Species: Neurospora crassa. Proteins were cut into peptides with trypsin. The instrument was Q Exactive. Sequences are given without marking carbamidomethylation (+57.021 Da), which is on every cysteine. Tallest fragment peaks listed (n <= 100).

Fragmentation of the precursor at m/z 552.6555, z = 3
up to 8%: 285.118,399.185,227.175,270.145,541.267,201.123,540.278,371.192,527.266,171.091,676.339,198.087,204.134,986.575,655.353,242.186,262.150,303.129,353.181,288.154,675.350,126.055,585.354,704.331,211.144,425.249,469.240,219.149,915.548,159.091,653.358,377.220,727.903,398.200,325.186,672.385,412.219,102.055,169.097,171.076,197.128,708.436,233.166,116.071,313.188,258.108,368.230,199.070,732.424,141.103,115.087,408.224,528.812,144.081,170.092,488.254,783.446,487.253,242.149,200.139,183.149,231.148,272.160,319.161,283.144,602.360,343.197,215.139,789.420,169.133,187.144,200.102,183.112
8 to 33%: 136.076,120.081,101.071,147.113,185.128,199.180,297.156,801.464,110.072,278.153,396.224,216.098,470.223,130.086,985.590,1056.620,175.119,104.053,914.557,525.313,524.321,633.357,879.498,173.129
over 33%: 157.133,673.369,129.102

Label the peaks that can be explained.
y1 +K	147.113
y2 +M	278.153
y3 +V	377.220
y6 +PAQ	673.369
y7 +K	801.464
y8 +L	914.557
y9 +A	985.590
y10 +A	1056.620
y10²⁺	528.812
y11²⁺ +L	585.354
y13²⁺ +SS	672.385
b2 +AI	185.128
b3 +Q	313.188
b5 +SS	487.253
y1-H2O	129.102
y1-NH3	130.086
y4-NH3	488.254
y14-NH3²⁺	727.903
b5-H2O	469.240
b5-NH3	470.223
b7-H2O	653.358
a2	157.133
internal SSL-H2O	270.145
internal SLA	272.160
internal QSS-H2O	285.118
internal SSL	288.154
internal PAQ	297.156
internal QSS	303.129
internal SLAA	343.197
internal PAQV	396.224
internal KPAQ	425.249
internal PAQVM	527.266
Imm-Q	101.071
Imm-M	104.053

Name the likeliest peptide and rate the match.
AIQSSLAALKPAQVMK
Probability correct: 99%

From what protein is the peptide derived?
Nucleolar protein 9 (nop9, Q7S5H0), residues 586 to 601.

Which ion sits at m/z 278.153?
At m/z 278.153: y2, corresponding to the last 2 residues (MK), charge 1+.

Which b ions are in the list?
b2, b3 and b5.